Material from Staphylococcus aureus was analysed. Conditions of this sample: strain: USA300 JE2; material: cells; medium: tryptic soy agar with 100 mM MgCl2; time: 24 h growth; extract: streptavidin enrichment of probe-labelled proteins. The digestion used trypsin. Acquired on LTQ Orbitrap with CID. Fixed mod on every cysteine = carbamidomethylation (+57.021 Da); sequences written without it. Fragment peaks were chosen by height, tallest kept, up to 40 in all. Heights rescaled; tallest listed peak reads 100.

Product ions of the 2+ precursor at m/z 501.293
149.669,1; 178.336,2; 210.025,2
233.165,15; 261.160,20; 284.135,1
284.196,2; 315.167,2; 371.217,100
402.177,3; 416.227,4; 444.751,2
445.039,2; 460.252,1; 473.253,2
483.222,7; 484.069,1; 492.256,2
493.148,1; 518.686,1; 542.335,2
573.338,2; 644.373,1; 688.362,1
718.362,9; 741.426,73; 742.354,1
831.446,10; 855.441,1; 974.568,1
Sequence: IFPAIDIGR, probability 99%
Theoretical neutral mass: 1000.5706 Da
Intensity explained: 79%
Cleavages seen: 5 of 8
Residues whose order the peaks leave open: D6-R9
Fragment matches: 233.165 [a2+], 261.160 [b2+], 371.217 [y7++], 444.751 [y8++], 460.252 [y4+], 542.335 [b5+], 573.338 [y5+], 644.373 [y6+], 741.426 [y7+]